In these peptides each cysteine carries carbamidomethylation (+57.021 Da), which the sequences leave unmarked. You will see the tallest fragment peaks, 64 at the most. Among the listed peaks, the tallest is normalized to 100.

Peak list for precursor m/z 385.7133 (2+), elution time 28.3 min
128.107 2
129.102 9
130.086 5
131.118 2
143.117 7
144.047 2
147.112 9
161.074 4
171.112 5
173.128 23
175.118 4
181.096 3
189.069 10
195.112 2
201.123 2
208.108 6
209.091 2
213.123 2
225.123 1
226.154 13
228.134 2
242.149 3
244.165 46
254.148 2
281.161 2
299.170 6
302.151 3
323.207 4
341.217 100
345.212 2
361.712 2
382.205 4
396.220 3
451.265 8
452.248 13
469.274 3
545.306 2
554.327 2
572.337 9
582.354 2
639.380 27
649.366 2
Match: MGIQPPK
Posterior probability: 99%
Runners-up: none in contention
Modified residues: none; Monoisotopic mass: 769.4156 Da; Error: -4.7 ppm; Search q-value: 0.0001; Protein's organism: Mus musculus; Precursor neutral mass: 769.412 Da; Order taken from the database: none
Labelled peaks:
129.10  y1-H2O+
130.09  y1-NH3+
143.12  GI-CO internal
147.11  y1+
161.07  a2+
171.11  GI internal
189.07  b2+
195.11  PP internal
226.15  y2-H2O+
242.15  IQ internal
244.17  y2+
299.17  GIQ internal
302.15  b3+
323.21  y3-H2O+
341.22  y3+
396.22  GIQP internal
451.27  y4-H2O+
452.25  y4-NH3+
469.27  y4+
582.35  y5+
639.38  y6+

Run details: Biological source: Mus musculus. Proteomic profiling of mouse male germ cells isolated at nine sub-stages of spermatogenesis, from spermatogonia through meiosis to round spermatids. Each sample's peptides were split into five high-pH fractions and each fraction was analysed three times. Conditions of this sample: material: male germ cells; fraction: fraction 3. The digest was prepared with trypsin. Setup: Q Exactive HF, HCD.